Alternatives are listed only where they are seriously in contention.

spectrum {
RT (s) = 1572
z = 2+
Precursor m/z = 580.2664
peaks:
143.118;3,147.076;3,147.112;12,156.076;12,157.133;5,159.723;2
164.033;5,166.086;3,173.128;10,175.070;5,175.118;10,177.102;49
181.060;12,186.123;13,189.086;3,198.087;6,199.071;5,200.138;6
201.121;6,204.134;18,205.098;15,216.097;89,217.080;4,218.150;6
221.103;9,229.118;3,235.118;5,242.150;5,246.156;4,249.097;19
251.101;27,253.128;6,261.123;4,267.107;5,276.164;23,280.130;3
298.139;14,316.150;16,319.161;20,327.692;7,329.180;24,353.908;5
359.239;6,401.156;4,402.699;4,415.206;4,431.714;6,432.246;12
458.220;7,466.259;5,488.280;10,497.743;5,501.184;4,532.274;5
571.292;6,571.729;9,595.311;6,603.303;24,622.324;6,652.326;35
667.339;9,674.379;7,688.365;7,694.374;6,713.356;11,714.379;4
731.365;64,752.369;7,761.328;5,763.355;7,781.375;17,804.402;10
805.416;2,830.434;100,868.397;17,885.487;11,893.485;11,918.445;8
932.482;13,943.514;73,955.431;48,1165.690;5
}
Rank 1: GFSSEGYIDGK
Estimated confidence: 99%
Other candidates: -
Modified residues: none
Chemical formula: C51H74N12O19
Calculated monoisotopic mass: 1158.5193 Da
Share of listed intensity explained: 24%
Backbone bonds with an ion: 9 of 10
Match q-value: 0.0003
Order not shown by the fragments: G1-F2
Labelled peaks: 147.112 y1; 177.102 a2; 186.123 y2-H2O; 204.134 y2; 205.098 b2; 319.161 y3; 432.246 y4; 595.311 y5; 652.326 y6; 763.355 y7-H2O; 781.375 y7; 868.397 y8; 955.431 y9
Likely co-fragmented peptide: SQIVQDELAR (2+), giving 175.118 y1; 216.097 b2; 246.156 y2; 329.180 b3; 359.239 y3; 488.280 y4; 731.365 y6; 830.434 y7; 943.514 y8

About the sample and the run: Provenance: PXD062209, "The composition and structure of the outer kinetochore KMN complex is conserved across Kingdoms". The origin of the sample is Arabidopsis thaliana. Digested with trypsin. Analysis was carried out on Q Exactive.